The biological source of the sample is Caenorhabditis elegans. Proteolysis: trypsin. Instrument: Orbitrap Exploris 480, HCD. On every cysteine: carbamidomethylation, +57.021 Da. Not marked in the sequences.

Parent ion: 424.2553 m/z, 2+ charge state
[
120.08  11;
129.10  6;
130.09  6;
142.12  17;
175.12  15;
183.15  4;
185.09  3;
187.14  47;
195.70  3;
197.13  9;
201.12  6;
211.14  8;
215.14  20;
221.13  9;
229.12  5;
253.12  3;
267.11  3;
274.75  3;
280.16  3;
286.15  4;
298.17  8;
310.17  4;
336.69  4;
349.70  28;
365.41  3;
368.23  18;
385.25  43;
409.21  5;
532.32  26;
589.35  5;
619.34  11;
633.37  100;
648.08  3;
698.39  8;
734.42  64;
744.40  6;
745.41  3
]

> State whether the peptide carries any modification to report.
Negative.

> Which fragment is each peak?
m/z 175.12: y(1)
m/z 385.25: y(3)
m/z 532.32: y(4)
m/z 633.37: y(5)
m/z 734.42: y(6)
m/z 215.14: b(2)
m/z 368.23: y(3)-NH3
m/z 197.13: b(2)-H2O
m/z 298.17: b(3)-H2O
m/z 187.14: a(2)
m/z 183.15: PI-CO internal
m/z 211.14: PI internal
m/z 120.08: imm F

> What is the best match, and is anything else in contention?
ITTFPIR
Certainty: firm, 99%
Other candidates: none